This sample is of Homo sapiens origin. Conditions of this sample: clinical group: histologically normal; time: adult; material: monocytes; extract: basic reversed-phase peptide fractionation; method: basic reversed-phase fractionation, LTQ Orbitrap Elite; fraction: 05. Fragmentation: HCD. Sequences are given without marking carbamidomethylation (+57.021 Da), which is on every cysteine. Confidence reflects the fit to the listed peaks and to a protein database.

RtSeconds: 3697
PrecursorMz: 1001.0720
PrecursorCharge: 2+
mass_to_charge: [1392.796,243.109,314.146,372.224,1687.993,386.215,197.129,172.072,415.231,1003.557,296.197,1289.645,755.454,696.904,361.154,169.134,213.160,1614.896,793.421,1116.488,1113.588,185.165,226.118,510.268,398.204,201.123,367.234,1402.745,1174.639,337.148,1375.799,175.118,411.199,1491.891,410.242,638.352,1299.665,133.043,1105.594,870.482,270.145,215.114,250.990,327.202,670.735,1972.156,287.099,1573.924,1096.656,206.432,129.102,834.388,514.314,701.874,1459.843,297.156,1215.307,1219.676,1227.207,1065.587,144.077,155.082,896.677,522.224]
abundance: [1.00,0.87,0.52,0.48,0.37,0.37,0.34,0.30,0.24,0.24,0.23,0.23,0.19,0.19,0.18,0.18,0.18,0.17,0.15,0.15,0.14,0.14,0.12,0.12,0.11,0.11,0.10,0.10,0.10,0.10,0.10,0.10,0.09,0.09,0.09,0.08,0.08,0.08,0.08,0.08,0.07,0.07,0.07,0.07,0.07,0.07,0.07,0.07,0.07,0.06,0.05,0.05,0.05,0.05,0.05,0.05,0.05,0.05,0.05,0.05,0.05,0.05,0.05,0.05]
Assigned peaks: {"175.118": "y1", "386.215": "y4", "514.314": "y5", "755.454": "y7", "870.482": "y8", "1096.656": "y10", "1392.796": "y13", "696.904": "y13++", "1687.993": "y16", "172.072": "b2", "243.109": "b3", "314.146": "b4", "411.199": "b5", "510.268": "b6", "1573.924": "y15-NH3", "144.077": "a2", "215.114": "a3", "155.082": "int. PG", "169.134": "int. PV-CO", "197.129": "int. PV", "226.118": "int. PQ", "296.197": "int. PVV", "297.156": "int. PQA", "367.234": "int. APVV", "410.242": "int. PQAL", "638.352": "int. PQALID"}
What it could be:
#1 (carb)-GAAAPVVPQALIDQLKPGGR 90%
Chemical formula: C88H149N27O26
Precursor error: +6.4 ppm
Backbone bonds with an ion: 12 of 19
Species: Homo sapiens
Precursor neutral mass: 2000.129 Da
Order taken from the database: G1-A2, P8-A10, Q14-L15, P17-G19